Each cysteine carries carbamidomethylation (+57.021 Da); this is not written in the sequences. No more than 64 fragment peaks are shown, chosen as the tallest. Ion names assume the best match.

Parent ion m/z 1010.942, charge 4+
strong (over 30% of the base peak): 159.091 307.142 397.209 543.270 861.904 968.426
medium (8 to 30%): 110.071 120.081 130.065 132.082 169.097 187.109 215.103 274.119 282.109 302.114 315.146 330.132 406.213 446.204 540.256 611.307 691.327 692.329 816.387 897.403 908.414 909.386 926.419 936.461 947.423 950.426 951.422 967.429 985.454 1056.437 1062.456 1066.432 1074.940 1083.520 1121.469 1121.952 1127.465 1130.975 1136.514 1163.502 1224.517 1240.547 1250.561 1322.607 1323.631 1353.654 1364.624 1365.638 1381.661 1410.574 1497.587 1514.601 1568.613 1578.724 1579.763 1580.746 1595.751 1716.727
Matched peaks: nothing assigned
Ranking: none found
Neutral mass: 4039.739 Da

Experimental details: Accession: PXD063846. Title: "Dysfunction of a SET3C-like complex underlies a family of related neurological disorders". Sample source (organism): Mus musculus. Sample conditions: strain: Flp-In T-REx 293; material: cells; genotype: TBLR1 knockout; treatment: bait: wild-type TBLR1-mCherry. The digestion used trypsin. Dissociation method: HCD.